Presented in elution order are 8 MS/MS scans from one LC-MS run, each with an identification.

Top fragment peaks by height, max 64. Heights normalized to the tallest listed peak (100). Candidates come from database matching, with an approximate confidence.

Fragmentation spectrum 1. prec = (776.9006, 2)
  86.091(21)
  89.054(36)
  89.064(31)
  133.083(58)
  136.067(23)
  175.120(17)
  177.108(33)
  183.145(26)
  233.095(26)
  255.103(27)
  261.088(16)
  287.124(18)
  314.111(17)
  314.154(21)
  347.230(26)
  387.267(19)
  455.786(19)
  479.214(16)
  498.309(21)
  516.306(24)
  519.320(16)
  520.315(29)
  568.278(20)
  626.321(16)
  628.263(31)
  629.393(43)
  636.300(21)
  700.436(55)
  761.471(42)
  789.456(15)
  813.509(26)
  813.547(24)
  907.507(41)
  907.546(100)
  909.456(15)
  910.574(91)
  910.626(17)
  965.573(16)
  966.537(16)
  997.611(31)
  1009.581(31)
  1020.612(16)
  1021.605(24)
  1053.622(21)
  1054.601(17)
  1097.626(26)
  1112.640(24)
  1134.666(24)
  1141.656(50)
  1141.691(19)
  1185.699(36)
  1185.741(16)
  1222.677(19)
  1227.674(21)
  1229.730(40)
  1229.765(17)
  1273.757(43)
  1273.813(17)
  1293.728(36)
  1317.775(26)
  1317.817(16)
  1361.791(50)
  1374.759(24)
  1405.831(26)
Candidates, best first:
  EMASNIFGAIATSLK [90%]
Residues the ladder does not order: E1-M2, A3-S4, F7-I10, A11-T12, S13-K15
Marked peaks:
  86.091(21) n/a
  89.054(36) n/a
  89.064(31) n/a
  133.083(58) n/a
  136.067(23) n/a
  175.120(17) n/a
  177.108(33) n/a
  183.145(26) n/a
  233.095(26) a2
  255.103(27) n/a
  261.088(16) b2
  287.124(18) n/a
  314.111(17) b3-H2O
  314.154(21) n/a
  347.230(26) y3
  387.267(19) n/a
  455.786(19) n/a
  479.214(16) n/a
  498.309(21) n/a
  516.306(24) n/a
  519.320(16) y5
  520.315(29) n/a
  568.278(20) n/a
  626.321(16) n/a
  628.263(31) b6-H2O
  629.393(43) n/a
  636.300(21) n/a
  700.436(55) n/a
  761.471(42) n/a
  789.456(15) n/a
  813.509(26) n/a
  813.547(24) n/a
  907.507(41) y9
  907.546(100) n/a
  909.456(15) n/a
  910.574(91) n/a
  910.626(17) n/a
  965.573(16) n/a
  966.537(16) n/a
  997.611(31) n/a
  1009.581(31) n/a
  1020.612(16) y10
  1021.605(24) n/a
  1053.622(21) n/a
  1054.601(17) n/a
  1097.626(26) n/a
  1112.640(24) n/a
  1134.666(24) y11
  1141.656(50) n/a
  1141.691(19) n/a
  1185.699(36) n/a
  1185.741(16) n/a
  1222.677(19) n/a
  1227.674(21) n/a
  1229.730(40) n/a
  1229.765(17) n/a
  1273.757(43) n/a
  1273.813(17) n/a
  1293.728(36) n/a
  1317.775(26) n/a
  1317.817(16) n/a
  1361.791(50) n/a
  1374.759(24) n/a
  1405.831(26) n/a

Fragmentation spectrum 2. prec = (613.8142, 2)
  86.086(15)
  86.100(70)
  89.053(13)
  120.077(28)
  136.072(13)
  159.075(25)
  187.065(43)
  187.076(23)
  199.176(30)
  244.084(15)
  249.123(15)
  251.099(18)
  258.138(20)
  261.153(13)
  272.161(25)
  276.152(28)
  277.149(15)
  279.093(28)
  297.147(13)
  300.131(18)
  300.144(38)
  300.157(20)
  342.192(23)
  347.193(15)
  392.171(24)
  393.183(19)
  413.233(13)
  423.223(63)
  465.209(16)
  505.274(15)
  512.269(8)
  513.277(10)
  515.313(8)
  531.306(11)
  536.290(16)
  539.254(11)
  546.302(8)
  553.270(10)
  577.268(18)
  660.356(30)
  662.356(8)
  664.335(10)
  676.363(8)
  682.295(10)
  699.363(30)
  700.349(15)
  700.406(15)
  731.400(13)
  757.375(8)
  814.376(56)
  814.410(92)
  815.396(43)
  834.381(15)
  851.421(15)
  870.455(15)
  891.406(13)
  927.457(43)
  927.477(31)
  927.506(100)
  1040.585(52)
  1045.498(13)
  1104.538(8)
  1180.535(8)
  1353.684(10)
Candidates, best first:
  DALIDYLFEK [99%]
Residues the ladder does not order: D1-A2, E9-K10
Marked peaks:
  86.086(15) n/a
  86.100(70) n/a
  89.053(13) n/a
  120.077(28) n/a
  136.072(13) n/a
  159.075(25) a2
  187.065(43) n/a
  187.076(23) b2
  199.176(30) n/a
  244.084(15) n/a
  249.123(15) n/a
  251.099(18) n/a
  258.138(20) y2-H2O
  261.153(13) n/a
  272.161(25) a3
  276.152(28) y2
  277.149(15) n/a
  279.093(28) n/a
  297.147(13) n/a
  300.131(18) n/a
  300.144(38) n/a
  300.157(20) b3
  342.192(23) n/a
  347.193(15) n/a
  392.171(24) n/a
  393.183(19) n/a
  413.233(13) b4
  423.223(63) y3
  465.209(16) n/a
  505.274(15) n/a
  512.269(8) y8-NH3 2+
  513.277(10) n/a
  515.313(8) n/a
  531.306(11) n/a
  536.290(16) y4
  539.254(11) internal-DYLF
  546.302(8) n/a
  553.270(10) internal-YLFE
  577.268(18) n/a
  660.356(30) n/a
  662.356(8) n/a
  664.335(10) n/a
  676.363(8) n/a
  682.295(10) n/a
  699.363(30) y5
  700.349(15) n/a
  700.406(15) n/a
  731.400(13) n/a
  757.375(8) n/a
  814.376(56) n/a
  814.410(92) y6
  815.396(43) n/a
  834.381(15) n/a
  851.421(15) n/a
  870.455(15) n/a
  891.406(13) n/a
  927.457(43) n/a
  927.477(31) y7
  927.506(100) n/a
  1040.585(52) y8
  1045.498(13) n/a
  1104.538(8) n/a
  1180.535(8) n/a
  1353.684(10) n/a

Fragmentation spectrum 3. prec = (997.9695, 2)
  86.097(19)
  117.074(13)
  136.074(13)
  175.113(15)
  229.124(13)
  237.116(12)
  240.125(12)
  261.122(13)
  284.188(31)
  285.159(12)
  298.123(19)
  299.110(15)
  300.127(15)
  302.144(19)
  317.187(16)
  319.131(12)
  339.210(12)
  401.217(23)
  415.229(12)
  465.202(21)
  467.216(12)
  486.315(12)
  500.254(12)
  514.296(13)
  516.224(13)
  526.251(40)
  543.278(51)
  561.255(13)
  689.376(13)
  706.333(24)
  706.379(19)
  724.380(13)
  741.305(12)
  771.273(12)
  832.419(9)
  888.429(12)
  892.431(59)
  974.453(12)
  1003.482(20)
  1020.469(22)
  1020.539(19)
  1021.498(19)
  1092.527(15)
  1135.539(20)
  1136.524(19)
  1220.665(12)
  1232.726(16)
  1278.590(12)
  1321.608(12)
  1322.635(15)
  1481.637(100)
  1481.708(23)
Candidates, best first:
  LGLMVC[Carbamidomethyl]WDQWYPEAAR [99%]
Residues the ladder does not order: L1-L3, P12-E13
Marked peaks:
  86.097(19) immonium L/I
  117.074(13) n/a
  136.074(13) immonium Y
  175.113(15) y1
  229.124(13) y2-NH3
  237.116(12) n/a
  240.125(12) n/a
  261.122(13) internal-YP
  284.188(31) b3
  285.159(12) n/a
  298.123(19) n/a
  299.110(15) n/a
  300.127(15) n/a
  302.144(19) internal-GLM
  317.187(16) y3
  319.131(12) n/a
  339.210(12) n/a
  401.217(23) internal-GLMV
  415.229(12) b4
  465.202(21) n/a
  467.216(12) n/a
  486.315(12) n/a
  500.254(12) n/a
  514.296(13) b5
  516.224(13) n/a
  526.251(40) y5-NH3
  543.278(51) y5
  561.255(13) n/a
  689.376(13) n/a
  706.333(24) y6
  706.379(19) n/a
  724.380(13) n/a
  741.305(12) y11 2+
  771.273(12) n/a
  832.419(9) n/a
  888.429(12) n/a
  892.431(59) y7
  974.453(12) n/a
  1003.482(20) y8-NH3
  1020.469(22) y8
  1020.539(19) n/a
  1021.498(19) n/a
  1092.527(15) n/a
  1135.539(20) y9
  1136.524(19) y9 M+1
  1220.665(12) n/a
  1232.726(16) n/a
  1278.590(12) n/a
  1321.608(12) y10
  1322.635(15) n/a
  1481.637(100) y11
  1481.708(23) n/a

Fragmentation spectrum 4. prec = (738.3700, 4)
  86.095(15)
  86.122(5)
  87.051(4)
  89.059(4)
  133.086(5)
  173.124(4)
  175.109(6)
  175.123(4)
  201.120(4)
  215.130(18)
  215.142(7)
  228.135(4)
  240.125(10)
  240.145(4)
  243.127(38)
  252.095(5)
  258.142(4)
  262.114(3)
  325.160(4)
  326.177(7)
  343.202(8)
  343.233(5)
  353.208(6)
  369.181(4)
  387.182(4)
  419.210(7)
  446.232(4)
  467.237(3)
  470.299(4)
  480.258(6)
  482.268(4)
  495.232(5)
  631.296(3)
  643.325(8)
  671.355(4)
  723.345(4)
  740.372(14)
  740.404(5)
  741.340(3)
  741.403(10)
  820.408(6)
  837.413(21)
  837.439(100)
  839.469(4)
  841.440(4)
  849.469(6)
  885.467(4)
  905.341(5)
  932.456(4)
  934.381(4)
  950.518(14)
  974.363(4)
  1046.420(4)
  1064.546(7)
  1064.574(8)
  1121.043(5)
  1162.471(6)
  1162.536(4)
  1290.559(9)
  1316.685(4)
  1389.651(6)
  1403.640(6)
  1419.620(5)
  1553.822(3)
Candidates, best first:
  LEIGSLVENDFHNFSALNLPPYHPAR [90%]
Source protein: Phenylalanine--tRNA ligase alpha subunit (pheS, A0A3N5CI61); Location: 119-144; Residues the ladder does not order: L1-E2, I3-E8, N9-L17, P24-A25
Marked peaks:
  86.095(15) immonium L/I
  86.122(5) n/a
  87.051(4) n/a
  89.059(4) n/a
  133.086(5) n/a
  173.124(4) internal-SL-CO
  175.109(6) n/a
  175.123(4) y1
  201.120(4) internal-SL
  215.130(18) n/a
  215.142(7) a2
  228.135(4) internal-LN
  240.125(10) n/a
  240.145(4) n/a
  243.127(38) b2
  252.095(5) n/a
  258.142(4) internal-IGS
  262.114(3) internal-NF
  325.160(4) n/a
  326.177(7) y3-NH3
  343.202(8) y3
  343.233(5) n/a
  353.208(6) n/a
  369.181(4) n/a
  387.182(4) internal-EIGS
  419.210(7) y7 2+
  446.232(4) n/a
  467.237(3) y8-NH3 2+
  470.299(4) n/a
  480.258(6) y4
  482.268(4) b5-H2O
  495.232(5) internal-PPYH
  631.296(3) n/a
  643.325(8) y5
  671.355(4) n/a
  723.345(4) y6-NH3
  740.372(14) y6
  740.404(5) n/a
  741.340(3) n/a
  741.403(10) n/a
  820.408(6) y7-NH3
  837.413(21) n/a
  837.439(100) y7
  839.469(4) n/a
  841.440(4) b8
  849.469(6) n/a
  885.467(4) n/a
  905.341(5) n/a
  932.456(4) y16-NH3 2+
  934.381(4) n/a
  950.518(14) y8
  974.363(4) n/a
  1046.420(4) n/a
  1064.546(7) n/a
  1064.574(8) y9
  1121.043(5) n/a
  1162.471(6) n/a
  1162.536(4) n/a
  1290.559(9) n/a
  1316.685(4) n/a
  1389.651(6) n/a
  1403.640(6) n/a
  1419.620(5) n/a
  1553.822(3) n/a

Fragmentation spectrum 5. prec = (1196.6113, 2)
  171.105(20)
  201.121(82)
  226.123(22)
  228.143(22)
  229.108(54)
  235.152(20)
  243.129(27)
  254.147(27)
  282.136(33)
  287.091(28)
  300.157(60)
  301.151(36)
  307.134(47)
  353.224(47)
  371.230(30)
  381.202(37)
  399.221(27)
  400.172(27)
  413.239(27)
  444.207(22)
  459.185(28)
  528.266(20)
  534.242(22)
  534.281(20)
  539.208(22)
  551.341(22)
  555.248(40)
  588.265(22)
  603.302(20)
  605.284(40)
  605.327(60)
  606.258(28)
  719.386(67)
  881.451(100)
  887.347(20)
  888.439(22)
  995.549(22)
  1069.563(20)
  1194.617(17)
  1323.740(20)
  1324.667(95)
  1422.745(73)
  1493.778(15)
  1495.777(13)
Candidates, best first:
  EVAVLGGGDTAVEEAIYLANIC[Carbamidomethyl]K [90%]
Source protein: Thioredoxin reductase (trxB, P56431); Location: 145-167; Residues the ladder does not order: E1-A3, L5-T10, E14-I16, Y17-L18, N20-I21, C22-K23
Marked peaks:
  171.105(20) n/a
  201.121(82) a2
  226.123(22) n/a
  228.143(22) n/a
  229.108(54) n/a
  235.152(20) n/a
  243.129(27) n/a
  254.147(27) n/a
  282.136(33) b3-H2O
  287.091(28) n/a
  300.157(60) b3
  301.151(36) n/a
  307.134(47) y2
  353.224(47) n/a
  371.230(30) a4
  381.202(37) b4-H2O
  399.221(27) b4
  400.172(27) n/a
  413.239(27) n/a
  444.207(22) n/a
  459.185(28) n/a
  528.266(20) n/a
  534.242(22) n/a
  534.281(20) y4
  539.208(22) n/a
  551.341(22) b6-H2O
  555.248(40) n/a
  588.265(22) y5-NH3
  603.302(20) n/a
  605.284(40) n/a
  605.327(60) y5
  606.258(28) n/a
  719.386(67) n/a
  881.451(100) y7
  887.347(20) n/a
  888.439(22) n/a
  995.549(22) n/a
  1069.563(20) b12
  1194.617(17) y10
  1323.740(20) n/a
  1324.667(95) n/a
  1422.745(73) y12
  1493.778(15) y13
  1495.777(13) n/a

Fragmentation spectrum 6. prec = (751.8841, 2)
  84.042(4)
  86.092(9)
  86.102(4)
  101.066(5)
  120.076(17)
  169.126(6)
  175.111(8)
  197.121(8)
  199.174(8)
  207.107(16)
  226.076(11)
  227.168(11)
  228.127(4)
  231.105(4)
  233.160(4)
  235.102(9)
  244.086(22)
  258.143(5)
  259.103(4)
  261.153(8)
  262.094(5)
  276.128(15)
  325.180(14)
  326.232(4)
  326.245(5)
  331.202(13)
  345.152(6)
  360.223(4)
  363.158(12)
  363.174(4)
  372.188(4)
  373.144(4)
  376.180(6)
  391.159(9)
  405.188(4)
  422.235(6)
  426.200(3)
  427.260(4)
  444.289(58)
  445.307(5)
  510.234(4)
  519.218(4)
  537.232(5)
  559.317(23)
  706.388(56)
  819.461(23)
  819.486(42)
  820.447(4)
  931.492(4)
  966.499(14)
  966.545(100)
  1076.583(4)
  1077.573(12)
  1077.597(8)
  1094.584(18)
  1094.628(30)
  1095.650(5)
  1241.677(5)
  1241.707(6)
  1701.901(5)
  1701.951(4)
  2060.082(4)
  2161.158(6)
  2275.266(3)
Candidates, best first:
  SSSFQFLFDLGVR [99%]
Residues the ladder does not order: G11-V12
Marked peaks:
  84.042(4) immonium Q-NH3
  86.092(9) n/a
  86.102(4) n/a
  101.066(5) n/a
  120.076(17) n/a
  169.126(6) n/a
  175.111(8) y1
  197.121(8) n/a
  199.174(8) n/a
  207.107(16) n/a
  226.076(11) n/a
  227.168(11) n/a
  228.127(4) n/a
  231.105(4) n/a
  233.160(4) internal-FL-CO
  235.102(9) internal-SF
  244.086(22) b3-H2O
  258.143(5) n/a
  259.103(4) n/a
  261.153(8) internal-FL
  262.094(5) b3
  276.128(15) internal-FQ
  325.180(14) n/a
  326.232(4) n/a
  326.245(5) n/a
  331.202(13) y3
  345.152(6) internal-SFQ-H2O
  360.223(4) n/a
  363.158(12) internal-SFQ
  363.174(4) n/a
  372.188(4) n/a
  373.144(4) n/a
  376.180(6) internal-LFD
  391.159(9) b4-H2O
  405.188(4) n/a
  422.235(6) n/a
  426.200(3) n/a
  427.260(4) y4-NH3
  444.289(58) y4
  445.307(5) n/a
  510.234(4) internal-SFQF
  519.218(4) b5-H2O
  537.232(5) b5
  559.317(23) y5
  706.388(56) y6
  819.461(23) y7
  819.486(42) n/a
  820.447(4) n/a
  931.492(4) n/a
  966.499(14) n/a
  966.545(100) y8
  1076.583(4) y9-H2O
  1077.573(12) y9-NH3
  1077.597(8) n/a
  1094.584(18) y9
  1094.628(30) n/a
  1095.650(5) n/a
  1241.677(5) y10
  1241.707(6) n/a
  1701.901(5) n/a
  1701.951(4) n/a
  2060.082(4) n/a
  2161.158(6) n/a
  2275.266(3) n/a

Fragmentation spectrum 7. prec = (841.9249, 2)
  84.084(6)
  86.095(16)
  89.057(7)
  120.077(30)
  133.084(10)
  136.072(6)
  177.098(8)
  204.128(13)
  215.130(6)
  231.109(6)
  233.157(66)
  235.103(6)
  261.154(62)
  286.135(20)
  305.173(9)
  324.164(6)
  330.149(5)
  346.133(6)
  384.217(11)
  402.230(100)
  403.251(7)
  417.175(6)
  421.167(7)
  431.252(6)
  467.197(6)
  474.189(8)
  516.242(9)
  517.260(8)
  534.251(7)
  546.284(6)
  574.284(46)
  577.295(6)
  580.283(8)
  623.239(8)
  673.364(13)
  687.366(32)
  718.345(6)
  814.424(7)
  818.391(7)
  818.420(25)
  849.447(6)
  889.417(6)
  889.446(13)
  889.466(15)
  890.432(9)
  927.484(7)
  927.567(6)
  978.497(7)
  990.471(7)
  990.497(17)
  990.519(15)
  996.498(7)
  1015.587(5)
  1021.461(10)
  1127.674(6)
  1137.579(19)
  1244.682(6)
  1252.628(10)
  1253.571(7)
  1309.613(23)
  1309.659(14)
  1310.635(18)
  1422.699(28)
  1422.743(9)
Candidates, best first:
  FLIGDFTAMIGDPTGK [99%]
Source protein: Tyrosine--tRNA ligase (tyrS, P56417); Location: 75-90; Residues the ladder does not order: F1-L2, G15-K16
Marked peaks:
  84.084(6) immonium K-NH3
  86.095(16) immonium L/I
  89.057(7) n/a
  120.077(30) a1
  133.084(10) n/a
  136.072(6) n/a
  177.098(8) n/a
  204.128(13) y2
  215.130(6) n/a
  231.109(6) n/a
  233.157(66) a2
  235.103(6) n/a
  261.154(62) b2
  286.135(20) internal-IGD
  305.173(9) y3
  324.164(6) n/a
  330.149(5) n/a
  346.133(6) n/a
  384.217(11) y4-H2O
  402.230(100) y4
  403.251(7) n/a
  417.175(6) internal-MIGD
  421.167(7) internal-GDFT
  431.252(6) b4
  467.197(6) n/a
  474.189(8) n/a
  516.242(9) n/a
  517.260(8) y5
  534.251(7) n/a
  546.284(6) b5
  574.284(46) y6
  577.295(6) n/a
  580.283(8) n/a
  623.239(8) n/a
  673.364(13) n/a
  687.366(32) y7
  718.345(6) n/a
  814.424(7) n/a
  818.391(7) n/a
  818.420(25) y8
  849.447(6) n/a
  889.417(6) n/a
  889.446(13) y9
  889.466(15) n/a
  890.432(9) n/a
  927.484(7) n/a
  927.567(6) n/a
  978.497(7) b9-H2O
  990.471(7) n/a
  990.497(17) y10
  990.519(15) n/a
  996.498(7) b9
  1015.587(5) n/a
  1021.461(10) n/a
  1127.674(6) n/a
  1137.579(19) y11
  1244.682(6) n/a
  1252.628(10) y12
  1253.571(7) n/a
  1309.613(23) y13
  1309.659(14) n/a
  1310.635(18) y13 M+1
  1422.699(28) y14
  1422.743(9) n/a

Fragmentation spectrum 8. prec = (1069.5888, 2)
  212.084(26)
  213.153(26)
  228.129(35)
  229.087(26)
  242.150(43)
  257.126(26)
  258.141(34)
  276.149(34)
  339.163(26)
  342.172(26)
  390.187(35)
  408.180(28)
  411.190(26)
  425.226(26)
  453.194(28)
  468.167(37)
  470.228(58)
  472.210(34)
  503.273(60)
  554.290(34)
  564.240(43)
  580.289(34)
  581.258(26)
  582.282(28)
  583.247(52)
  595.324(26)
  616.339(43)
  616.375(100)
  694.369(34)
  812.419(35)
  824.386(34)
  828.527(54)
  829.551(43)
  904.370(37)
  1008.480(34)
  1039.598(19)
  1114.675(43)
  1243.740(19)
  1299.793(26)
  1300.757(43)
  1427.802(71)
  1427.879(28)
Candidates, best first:
  LQQNNIQGEWVLVLLNEK [90%]
Source protein: Ribosomal RNA small subunit methyltransferase I (rsmI, A0AB36S3D8); Location: 223-240; Residues the ladder does not order: L1-Q2, Q3-I6, Q7-V11, L12-V13, E17-K18
Marked peaks:
  212.084(26) n/a
  213.153(26) n/a
  228.129(35) n/a
  229.087(26) n/a
  242.150(43) b2
  257.126(26) n/a
  258.141(34) y2-H2O
  276.149(34) y2
  339.163(26) n/a
  342.172(26) internal-NNI
  390.187(35) y3
  408.180(28) n/a
  411.190(26) n/a
  425.226(26) n/a
  453.194(28) n/a
  468.167(37) n/a
  470.228(58) n/a
  472.210(34) n/a
  503.273(60) y4
  554.290(34) n/a
  564.240(43) n/a
  580.289(34) b5-H2O
  581.258(26) b5-NH3
  582.282(28) n/a
  583.247(52) n/a
  595.324(26) n/a
  616.339(43) n/a
  616.375(100) y5
  694.369(34) b6-NH3
  812.419(35) n/a
  824.386(34) n/a
  828.527(54) y7
  829.551(43) n/a
  904.370(37) n/a
  1008.480(34) b9-NH3
  1039.598(19) n/a
  1114.675(43) n/a
  1243.740(19) n/a
  1299.793(26) n/a
  1300.757(43) n/a
  1427.802(71) y12
  1427.879(28) n/a

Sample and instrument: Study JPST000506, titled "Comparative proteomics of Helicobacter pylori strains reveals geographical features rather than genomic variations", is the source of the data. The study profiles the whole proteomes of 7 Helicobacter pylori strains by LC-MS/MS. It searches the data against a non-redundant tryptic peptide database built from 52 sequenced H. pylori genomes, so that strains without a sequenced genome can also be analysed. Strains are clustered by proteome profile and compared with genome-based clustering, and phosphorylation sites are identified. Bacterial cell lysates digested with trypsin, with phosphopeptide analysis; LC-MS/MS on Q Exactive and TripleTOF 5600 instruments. Conditions of this sample: organism: Helicobacter pylori. The proteins were cleaved with trypsin.